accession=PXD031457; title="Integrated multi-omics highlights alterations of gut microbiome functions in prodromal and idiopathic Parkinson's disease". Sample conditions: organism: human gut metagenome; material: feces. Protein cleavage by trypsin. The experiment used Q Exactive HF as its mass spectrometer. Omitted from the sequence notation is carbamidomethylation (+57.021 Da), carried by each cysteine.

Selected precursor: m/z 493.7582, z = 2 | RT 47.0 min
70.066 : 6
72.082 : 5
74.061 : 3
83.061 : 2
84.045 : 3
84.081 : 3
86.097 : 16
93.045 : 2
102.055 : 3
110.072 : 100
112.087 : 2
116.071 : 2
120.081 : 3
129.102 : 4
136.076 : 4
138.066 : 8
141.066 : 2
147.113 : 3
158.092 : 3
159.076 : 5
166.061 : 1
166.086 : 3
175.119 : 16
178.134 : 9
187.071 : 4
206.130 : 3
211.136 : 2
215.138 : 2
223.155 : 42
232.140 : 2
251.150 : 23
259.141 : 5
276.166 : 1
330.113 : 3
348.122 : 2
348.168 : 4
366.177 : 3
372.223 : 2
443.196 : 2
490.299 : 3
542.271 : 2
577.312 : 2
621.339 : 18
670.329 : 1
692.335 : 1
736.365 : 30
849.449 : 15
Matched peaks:
y1 175.119
y2 276.166
y4 490.299
y5 621.339
y6 736.365
y7 849.449
b2 251.150
b3 366.177
y1-NH3 158.092
y2-NH3 259.141
y3-NH3 372.223
b3-H2O 348.168
a2 223.155
internal TL 215.138
internal DMT-H2O 330.113
internal DMT 348.122
imm(T) 74.061
imm(L/I) 86.097
imm(H) 110.072
imm(R-NH3) 112.087
Potential peptides:
- HLDMTLTR - very strong, 99%
Modifications: none
Elemental formula: C41H71N13O13S
Cleavages seen: 6 of 7
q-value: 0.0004